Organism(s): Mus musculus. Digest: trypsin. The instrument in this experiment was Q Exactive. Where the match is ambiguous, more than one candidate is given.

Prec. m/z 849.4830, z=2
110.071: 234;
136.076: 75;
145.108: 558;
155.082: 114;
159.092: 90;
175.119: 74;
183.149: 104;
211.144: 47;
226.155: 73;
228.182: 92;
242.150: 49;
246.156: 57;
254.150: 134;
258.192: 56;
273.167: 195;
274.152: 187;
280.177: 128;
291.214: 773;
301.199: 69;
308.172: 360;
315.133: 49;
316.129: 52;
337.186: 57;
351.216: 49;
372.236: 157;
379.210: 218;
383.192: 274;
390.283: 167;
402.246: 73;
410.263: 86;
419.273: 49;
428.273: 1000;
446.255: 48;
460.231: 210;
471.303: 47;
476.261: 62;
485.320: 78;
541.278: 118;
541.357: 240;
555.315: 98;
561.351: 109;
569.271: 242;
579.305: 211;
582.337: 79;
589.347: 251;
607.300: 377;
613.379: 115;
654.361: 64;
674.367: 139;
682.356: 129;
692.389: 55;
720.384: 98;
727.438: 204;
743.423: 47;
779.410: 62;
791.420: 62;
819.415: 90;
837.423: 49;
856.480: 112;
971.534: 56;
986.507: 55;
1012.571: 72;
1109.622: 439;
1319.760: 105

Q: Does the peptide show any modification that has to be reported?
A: Yes, report an iTRAQ 4-plex tag on the N-terminus and an iTRAQ 4-plex tag on K12.

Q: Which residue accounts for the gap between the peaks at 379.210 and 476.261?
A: Measured gap 97.051 versus residue mass 97.053: a match to proline (P).

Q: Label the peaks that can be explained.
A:
- 428.273: y2
- 291.214: y1
- 145.108: intact tag
- 1109.622: y8
- 308.172: b1
- 383.192: int. PGVE
- 589.347: b4
- 569.271: int. PGVEW
- 541.357: y3
- 110.071: immonium H
- 379.210: b2
- 727.438: y4
- 254.150: int. PGV
- 682.356: int. PGVEWI
- 280.177: a1
- 155.082: int. PG
- 856.480: y5
- 561.351: a4
- 1319.760: y10
- 183.149: int. PL-CO
- 555.315: y8++
- 159.092: immonium W
- 410.263: y2-H2O
- 136.076: immonium Y
- 1012.571: y7
- 476.261: b3
- 971.534: b8
- 316.129: int. EW
- 351.216: a2
- 211.144: int. PL
- 743.423: b6

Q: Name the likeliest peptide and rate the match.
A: (itraq4)-YAPLPGVEWIHK(itraq4)
Probability correct: 0.99

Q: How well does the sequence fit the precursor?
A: m/z (calc) = 849.4845; error = -1.8 ppm.

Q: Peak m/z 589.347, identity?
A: m/z 589.347 = b4; the first 4 residues (YAPL), charge 1+.

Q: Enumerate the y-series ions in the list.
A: y1, y2, y3, y4, y5, y7, y8 and y10.

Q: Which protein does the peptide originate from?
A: Cylicin-1 (Cylc1, A0A1B0GR13), residues 629 to 640.